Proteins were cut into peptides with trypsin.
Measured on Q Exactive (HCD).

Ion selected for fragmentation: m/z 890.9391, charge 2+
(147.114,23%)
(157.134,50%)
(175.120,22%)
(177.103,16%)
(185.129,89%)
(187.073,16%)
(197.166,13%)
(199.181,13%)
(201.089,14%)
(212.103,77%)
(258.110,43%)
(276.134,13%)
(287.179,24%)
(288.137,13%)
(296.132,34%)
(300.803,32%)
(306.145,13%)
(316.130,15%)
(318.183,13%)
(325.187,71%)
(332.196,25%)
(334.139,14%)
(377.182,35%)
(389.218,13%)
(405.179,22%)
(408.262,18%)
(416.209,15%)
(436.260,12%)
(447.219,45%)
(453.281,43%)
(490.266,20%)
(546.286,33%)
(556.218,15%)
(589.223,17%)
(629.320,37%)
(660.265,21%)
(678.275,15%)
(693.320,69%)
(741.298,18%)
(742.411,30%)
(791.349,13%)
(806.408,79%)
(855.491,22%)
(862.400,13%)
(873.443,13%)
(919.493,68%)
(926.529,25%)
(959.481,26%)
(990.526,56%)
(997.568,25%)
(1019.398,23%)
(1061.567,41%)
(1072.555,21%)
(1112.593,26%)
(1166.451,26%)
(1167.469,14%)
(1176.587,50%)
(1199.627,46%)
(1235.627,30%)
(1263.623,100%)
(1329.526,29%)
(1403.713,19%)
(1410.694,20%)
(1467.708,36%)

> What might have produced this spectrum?
IAEGFSDAALIM[Oxidation]VDNAK, 90%

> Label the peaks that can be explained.
y1 = 147.114, y3 = 332.196, y4 = 447.219, y5 = 546.286, y6 = 693.320, y7 = 806.408, y8 = 919.493, y9 = 990.526, y10 = 1061.567, y11 = 1176.587, y12 = 1263.623, y13 = 1410.694, y14 = 1467.708, b2 = 185.129, b8 = 791.349, b9 = 862.400, y6-CH4SO = 629.320, y7-CH4SO = 742.411, y8-CH4SO = 855.491, y9-CH4SO = 926.529, y10-CH4SO = 997.568, y11-CH4SO = 1112.593, y12-CH4SO = 1199.627, y14-CH4SO = 1403.713, a2 = 157.134, internal EG = 187.073, internal AE = 201.089, internal AEG = 258.110, internal EGF-H2O = 316.130, internal EGF = 334.139, internal AEGF = 405.179

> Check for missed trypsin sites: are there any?
Zero.

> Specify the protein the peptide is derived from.
ER membrane protein complex subunit 8 (Emc8, Q5FVL2), residues 112 to 128.

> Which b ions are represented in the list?
b2, b8 and b9.

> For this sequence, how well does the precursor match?
A theoretical m/z of 890.9429 puts the error at -4.3 ppm.